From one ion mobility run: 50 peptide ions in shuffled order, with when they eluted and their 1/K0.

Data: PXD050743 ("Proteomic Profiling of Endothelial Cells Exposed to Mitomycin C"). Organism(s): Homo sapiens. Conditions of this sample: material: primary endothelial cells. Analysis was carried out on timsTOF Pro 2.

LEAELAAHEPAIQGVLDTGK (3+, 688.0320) RT 38.8 min; 1/K0 = 0.946
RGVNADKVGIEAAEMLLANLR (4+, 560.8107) RT 59.1 min; 1/K0 = 0.860
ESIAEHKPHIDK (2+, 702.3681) RT 7.6 min; 1/K0 = 0.989
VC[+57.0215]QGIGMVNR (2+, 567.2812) RT 15.0 min; 1/K0 = 0.870
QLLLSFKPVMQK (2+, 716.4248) RT 41.3 min; 1/K0 = 1.042
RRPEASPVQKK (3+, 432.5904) RT 5.1 min; 1/K0 = 0.761
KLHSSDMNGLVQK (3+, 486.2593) RT 10.5 min; 1/K0 = 0.767
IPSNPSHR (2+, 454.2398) RT 6.1 min; 1/K0 = 0.785
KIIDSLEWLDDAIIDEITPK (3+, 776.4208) RT 63.2 min; 1/K0 = 0.889
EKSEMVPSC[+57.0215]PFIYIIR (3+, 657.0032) RT 52.1 min; 1/K0 = 0.841
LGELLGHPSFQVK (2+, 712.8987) RT 33.2 min; 1/K0 = 1.017
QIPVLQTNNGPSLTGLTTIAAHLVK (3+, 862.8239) RT 60.5 min; 1/K0 = 1.117
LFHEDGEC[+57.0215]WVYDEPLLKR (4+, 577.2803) RT 41.2 min; 1/K0 = 0.852
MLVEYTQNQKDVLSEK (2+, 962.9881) RT 24.4 min; 1/K0 = 1.175
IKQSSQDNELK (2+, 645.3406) RT 6.3 min; 1/K0 = 0.954
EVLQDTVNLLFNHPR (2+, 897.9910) RT 53.1 min; 1/K0 = 1.142
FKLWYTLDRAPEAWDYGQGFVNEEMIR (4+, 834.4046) RT 57.2 min; 1/K0 = 0.889
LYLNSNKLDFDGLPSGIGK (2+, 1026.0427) RT 46.2 min; 1/K0 = 1.181
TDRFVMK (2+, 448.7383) RT 10.3 min; 1/K0 = 0.771
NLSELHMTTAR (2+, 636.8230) RT 16.8 min; 1/K0 = 0.939
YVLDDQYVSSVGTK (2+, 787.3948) RT 28.3 min; 1/K0 = 1.017
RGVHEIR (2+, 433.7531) RT 6.4 min; 1/K0 = 0.783
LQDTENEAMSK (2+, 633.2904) RT 8.4 min; 1/K0 = 0.915
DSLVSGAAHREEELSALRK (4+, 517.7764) RT 22.7 min; 1/K0 = 0.781
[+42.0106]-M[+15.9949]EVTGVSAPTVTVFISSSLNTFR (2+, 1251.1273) RT 63.0 min; 1/K0 = 1.457
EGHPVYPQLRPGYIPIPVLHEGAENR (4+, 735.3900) RT 45.9 min; 1/K0 = 0.999
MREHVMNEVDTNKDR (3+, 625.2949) RT 8.0 min; 1/K0 = 0.847
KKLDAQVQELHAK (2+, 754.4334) RT 9.2 min; 1/K0 = 1.018
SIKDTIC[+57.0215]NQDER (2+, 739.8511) RT 10.7 min; 1/K0 = 0.983
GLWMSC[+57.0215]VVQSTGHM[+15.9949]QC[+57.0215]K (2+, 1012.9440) RT 31.0 min; 1/K0 = 1.250
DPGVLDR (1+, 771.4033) RT 8.7 min; 1/K0 = 1.084
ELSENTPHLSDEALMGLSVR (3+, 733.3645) RT 43.5 min; 1/K0 = 0.983
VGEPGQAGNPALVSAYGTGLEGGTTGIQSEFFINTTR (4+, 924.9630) RT 56.1 min; 1/K0 = 1.138
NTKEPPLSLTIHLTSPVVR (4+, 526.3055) RT 42.7 min; 1/K0 = 0.869
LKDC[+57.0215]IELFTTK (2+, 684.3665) RT 31.2 min; 1/K0 = 0.985
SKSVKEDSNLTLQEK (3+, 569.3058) RT 9.6 min; 1/K0 = 0.827
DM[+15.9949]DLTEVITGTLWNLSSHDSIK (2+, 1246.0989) RT 62.1 min; 1/K0 = 1.447
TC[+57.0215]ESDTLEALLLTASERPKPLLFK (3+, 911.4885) RT 59.2 min; 1/K0 = 1.087
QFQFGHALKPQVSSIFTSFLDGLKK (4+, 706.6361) RT 59.4 min; 1/K0 = 0.973
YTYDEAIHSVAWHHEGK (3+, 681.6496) RT 22.5 min; 1/K0 = 0.909
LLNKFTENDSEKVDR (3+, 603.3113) RT 14.0 min; 1/K0 = 0.879
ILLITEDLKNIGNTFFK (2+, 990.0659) RT 60.7 min; 1/K0 = 1.236
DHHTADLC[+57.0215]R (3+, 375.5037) RT 6.1 min; 1/K0 = 0.730
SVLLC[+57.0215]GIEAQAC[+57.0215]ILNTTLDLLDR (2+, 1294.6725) RT 64.0 min; 1/K0 = 1.355
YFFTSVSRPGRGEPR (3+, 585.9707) RT 14.7 min; 1/K0 = 0.906
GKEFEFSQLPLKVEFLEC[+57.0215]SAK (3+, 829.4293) RT 53.5 min; 1/K0 = 0.962
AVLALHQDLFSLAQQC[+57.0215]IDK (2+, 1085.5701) RT 52.6 min; 1/K0 = 1.246
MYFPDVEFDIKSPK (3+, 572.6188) RT 48.1 min; 1/K0 = 0.881
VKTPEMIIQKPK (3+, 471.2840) RT 16.5 min; 1/K0 = 0.762
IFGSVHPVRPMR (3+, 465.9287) RT 17.5 min; 1/K0 = 0.806